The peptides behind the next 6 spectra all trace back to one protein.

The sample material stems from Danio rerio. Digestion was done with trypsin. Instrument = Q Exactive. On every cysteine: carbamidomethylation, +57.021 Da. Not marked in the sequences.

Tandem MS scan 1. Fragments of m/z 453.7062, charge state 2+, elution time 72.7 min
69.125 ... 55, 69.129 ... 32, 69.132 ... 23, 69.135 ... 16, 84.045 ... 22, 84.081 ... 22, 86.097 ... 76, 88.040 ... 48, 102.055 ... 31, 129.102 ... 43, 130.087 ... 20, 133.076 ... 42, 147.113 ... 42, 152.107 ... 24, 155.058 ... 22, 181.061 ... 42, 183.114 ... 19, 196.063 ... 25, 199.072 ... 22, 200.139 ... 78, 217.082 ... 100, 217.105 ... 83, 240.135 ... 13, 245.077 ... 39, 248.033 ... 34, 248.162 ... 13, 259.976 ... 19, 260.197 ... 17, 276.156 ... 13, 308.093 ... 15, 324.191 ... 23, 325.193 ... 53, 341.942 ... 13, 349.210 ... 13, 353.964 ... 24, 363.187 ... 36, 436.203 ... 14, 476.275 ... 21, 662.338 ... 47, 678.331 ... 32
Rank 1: DEGELSEK - secure, 99%
Fragment assignments: imm. E-H2O at 84.045, imm. K-NH3 at 84.081, imm. L/I at 86.097, a1 at 88.040, imm. E at 102.055, y1-H2O at 129.102, y1-NH3 at 130.087, y1 at 147.113, a2 at 217.082, b2 at 245.077, y2 at 276.156, y3 at 363.187, y4 at 476.275, y6 at 662.338

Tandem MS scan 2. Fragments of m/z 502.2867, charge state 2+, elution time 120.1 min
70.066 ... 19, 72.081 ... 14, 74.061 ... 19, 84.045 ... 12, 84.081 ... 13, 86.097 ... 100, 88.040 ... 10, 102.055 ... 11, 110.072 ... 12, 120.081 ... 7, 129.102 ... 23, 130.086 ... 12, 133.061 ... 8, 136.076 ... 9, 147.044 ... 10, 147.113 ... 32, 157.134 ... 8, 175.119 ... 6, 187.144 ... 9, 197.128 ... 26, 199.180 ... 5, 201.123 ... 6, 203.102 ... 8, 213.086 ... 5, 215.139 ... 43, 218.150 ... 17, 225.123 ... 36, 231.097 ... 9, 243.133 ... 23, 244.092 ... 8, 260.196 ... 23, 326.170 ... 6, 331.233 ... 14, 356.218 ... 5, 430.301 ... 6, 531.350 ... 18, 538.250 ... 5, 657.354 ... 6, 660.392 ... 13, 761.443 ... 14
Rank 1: ELTETVLAK - secure, 99%
Fragment assignments: imm. V at 72.081, imm. T at 74.061, imm. E-H2O at 84.045, imm. K-NH3 at 84.081, imm. L/I at 86.097, a1 at 102.055, y1-H2O at 129.102, y1-NH3 at 130.086, y1 at 147.113, y2-NH3 at 201.123, internal TE-CO at 203.102, internal TE-H2O at 213.086, a2 at 215.139, y2 at 218.150, b2-H2O at 225.123, internal TE at 231.097, b2 at 243.133, b3-H2O at 326.170, y3 at 331.233, y4 at 430.301, y5 at 531.350, y6 at 660.392, y7 at 761.443

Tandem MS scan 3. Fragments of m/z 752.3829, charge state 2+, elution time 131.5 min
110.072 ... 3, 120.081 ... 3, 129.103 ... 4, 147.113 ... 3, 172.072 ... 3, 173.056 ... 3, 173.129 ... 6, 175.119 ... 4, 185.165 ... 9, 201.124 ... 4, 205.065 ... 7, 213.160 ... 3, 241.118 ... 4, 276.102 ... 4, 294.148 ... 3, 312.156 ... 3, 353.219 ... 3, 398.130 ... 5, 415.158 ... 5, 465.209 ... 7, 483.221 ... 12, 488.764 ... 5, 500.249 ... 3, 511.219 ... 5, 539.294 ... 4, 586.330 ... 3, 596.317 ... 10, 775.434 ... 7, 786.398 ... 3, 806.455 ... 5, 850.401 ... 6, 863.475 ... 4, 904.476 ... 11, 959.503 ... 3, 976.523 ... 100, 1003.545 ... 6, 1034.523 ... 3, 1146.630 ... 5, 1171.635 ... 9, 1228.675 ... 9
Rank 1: M(+15.99)GAGPAVESESIIAR - probable, 90%
Fragment assignments: y1 at 175.119, b2 at 205.065, b3 at 276.102, y7 at 775.434, y8 at 904.476, y9 at 1003.545, y11 at 1171.635

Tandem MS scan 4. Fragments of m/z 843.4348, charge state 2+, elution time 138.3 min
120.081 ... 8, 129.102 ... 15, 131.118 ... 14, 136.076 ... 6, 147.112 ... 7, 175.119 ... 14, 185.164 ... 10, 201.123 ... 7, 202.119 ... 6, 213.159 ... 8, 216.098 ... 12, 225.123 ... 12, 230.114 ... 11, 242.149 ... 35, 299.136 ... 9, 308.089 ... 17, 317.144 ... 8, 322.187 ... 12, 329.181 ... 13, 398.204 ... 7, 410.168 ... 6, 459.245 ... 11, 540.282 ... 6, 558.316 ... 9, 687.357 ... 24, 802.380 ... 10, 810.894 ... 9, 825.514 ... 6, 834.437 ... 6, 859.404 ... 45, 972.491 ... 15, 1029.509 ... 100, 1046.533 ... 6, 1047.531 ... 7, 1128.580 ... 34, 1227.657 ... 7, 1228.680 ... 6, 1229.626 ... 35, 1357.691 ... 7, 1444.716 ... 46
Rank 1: IQSQTVGLGDEVHFR - secure, 99%
Fragment assignments: imm. F at 120.081, y1 at 175.119, internal TV at 201.123, internal QT-CO at 202.119, internal QS at 216.098, b2-NH3 at 225.123, internal QT at 230.114, b2 at 242.149, internal SQT-H2O at 299.136, internal SQT at 317.144, y2 at 322.187, b3 at 329.181, y3 at 459.245, b5-H2O at 540.282, y4 at 558.316, y5 at 687.357, y6 at 802.380, y7 at 859.404, y8 at 972.491, y9 at 1029.509, y10 at 1128.580, y11 at 1229.626, y12 at 1357.691, y13 at 1444.716

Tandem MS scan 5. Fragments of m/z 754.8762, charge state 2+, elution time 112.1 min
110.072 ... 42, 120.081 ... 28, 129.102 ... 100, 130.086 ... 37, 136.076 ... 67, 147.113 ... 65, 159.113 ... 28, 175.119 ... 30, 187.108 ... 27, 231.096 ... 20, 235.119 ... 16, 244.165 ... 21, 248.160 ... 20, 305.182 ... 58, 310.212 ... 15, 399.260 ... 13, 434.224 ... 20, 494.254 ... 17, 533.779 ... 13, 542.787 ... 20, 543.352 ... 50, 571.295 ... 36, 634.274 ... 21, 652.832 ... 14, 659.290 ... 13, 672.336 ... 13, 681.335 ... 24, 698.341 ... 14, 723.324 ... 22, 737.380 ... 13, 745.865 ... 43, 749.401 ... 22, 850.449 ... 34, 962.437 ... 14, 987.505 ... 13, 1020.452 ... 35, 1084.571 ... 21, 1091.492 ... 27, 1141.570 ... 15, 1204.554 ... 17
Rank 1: FGYGPHTTTIEGTK - secure, 99%
Fragment assignments: imm. H at 110.072, imm. F at 120.081, y1-H2O at 129.102, y1-NH3 at 130.086, imm. Y at 136.076, y1 at 147.113, internal PH at 235.119, y2 at 248.160, y3 at 305.182, y4 at 434.224, y9++ at 494.254, y10-H2O++ at 533.779, y10++ at 542.787, y11++ at 571.295, y12++ at 652.832, b6 at 659.290, y13-H2O++ at 672.336, y13++ at 681.335, precursor-H2O++ at 745.865, y7 at 749.401, y8 at 850.449, b9 at 962.437, y9 at 987.505, y10 at 1084.571, y11 at 1141.570, b11 at 1204.554

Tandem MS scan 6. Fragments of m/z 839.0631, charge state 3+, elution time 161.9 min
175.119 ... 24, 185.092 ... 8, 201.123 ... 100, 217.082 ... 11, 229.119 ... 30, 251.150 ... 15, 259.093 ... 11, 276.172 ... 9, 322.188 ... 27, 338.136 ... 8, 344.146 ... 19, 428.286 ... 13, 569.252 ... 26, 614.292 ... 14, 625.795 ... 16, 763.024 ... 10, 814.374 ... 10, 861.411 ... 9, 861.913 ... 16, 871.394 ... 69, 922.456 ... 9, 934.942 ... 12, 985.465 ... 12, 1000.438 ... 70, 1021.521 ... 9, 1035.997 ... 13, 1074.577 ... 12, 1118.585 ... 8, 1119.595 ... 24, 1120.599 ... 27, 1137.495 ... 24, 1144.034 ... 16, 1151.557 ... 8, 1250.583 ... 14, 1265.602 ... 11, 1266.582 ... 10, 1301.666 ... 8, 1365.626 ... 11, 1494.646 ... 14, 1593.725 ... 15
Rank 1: DIDTTTFKVEDLHEGAEYEFR - secure, 99%
Fragment assignments: y1 at 175.119, a2 at 201.123, internal DT at 217.082, b2 at 229.119, internal LH at 251.150, internal FK at 276.172, y2 at 322.188, b3 at 344.146, y9++ at 569.252, y4 at 614.292, y10++ at 625.795, y19+++ at 763.024, y6 at 814.374, y14++ at 861.411, y14++ iso1 at 861.913, y7 at 871.394, b8 at 922.456, y15++ at 934.942, y16++ at 985.465, y8 at 1000.438, b9 at 1021.521, y17++ at 1035.997, y9 at 1137.495, y19++ at 1144.034, y10 at 1250.583, b11 at 1265.602, y11 at 1365.626, y12 at 1494.646, y13 at 1593.725

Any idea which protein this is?
Titin isoform X1 (ttn.1, A0AC58GHJ4).